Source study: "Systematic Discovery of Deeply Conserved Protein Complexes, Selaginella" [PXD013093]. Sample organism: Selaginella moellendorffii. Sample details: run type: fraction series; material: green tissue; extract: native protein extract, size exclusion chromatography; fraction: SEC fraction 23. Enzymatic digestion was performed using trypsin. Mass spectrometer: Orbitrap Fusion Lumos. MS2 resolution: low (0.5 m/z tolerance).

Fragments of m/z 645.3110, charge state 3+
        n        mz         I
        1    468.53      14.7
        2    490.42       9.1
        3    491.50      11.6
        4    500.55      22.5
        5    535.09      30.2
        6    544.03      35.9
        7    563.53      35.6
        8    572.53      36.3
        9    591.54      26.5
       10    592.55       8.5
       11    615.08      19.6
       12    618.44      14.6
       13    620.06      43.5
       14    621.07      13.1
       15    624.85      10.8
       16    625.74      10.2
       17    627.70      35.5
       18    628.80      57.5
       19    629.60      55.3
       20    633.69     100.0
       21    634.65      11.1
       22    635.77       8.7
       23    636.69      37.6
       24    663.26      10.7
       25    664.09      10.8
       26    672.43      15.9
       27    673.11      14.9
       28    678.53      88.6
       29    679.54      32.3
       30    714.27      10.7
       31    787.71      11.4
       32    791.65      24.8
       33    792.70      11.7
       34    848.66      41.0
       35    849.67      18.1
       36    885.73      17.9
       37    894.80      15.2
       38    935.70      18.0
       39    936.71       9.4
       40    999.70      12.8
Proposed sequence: ALM[Oxidation]DHDATGASGLSTETIK
Reliability: high
Modified residues: oxidation on M3; Chemical formula: C79H132N22O32S; Calculated mass: 1932.9099 Da; Share of listed intensity explained: 66%; Backbone bonds with an ion: 9 of 18; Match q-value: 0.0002; Measured neutral mass: 1932.911 Da
Peak assignments:
  468.53 y9++
  490.42 y4
  491.50 b10-H2O++
  500.55 b10++
  535.09 y16+++ or b11-H2O++
  544.03 b11++
  563.53 b12-H2O++
  572.53 b12++
  591.54 y5
  592.55 y5 M+1
  618.44 y13++
  620.06 b13-H2O++
  628.80 b13++
  672.43 b14++
  678.53 y6
  679.54 y6 M+1
  787.71 b16++
  791.65 y7
  792.70 y7 M+1
  848.66 y8
  849.67 y8 M+1
  885.73 b18-H2O++
  894.80 b18++
  935.70 y9
  936.71 y9 M+1
  999.70 b10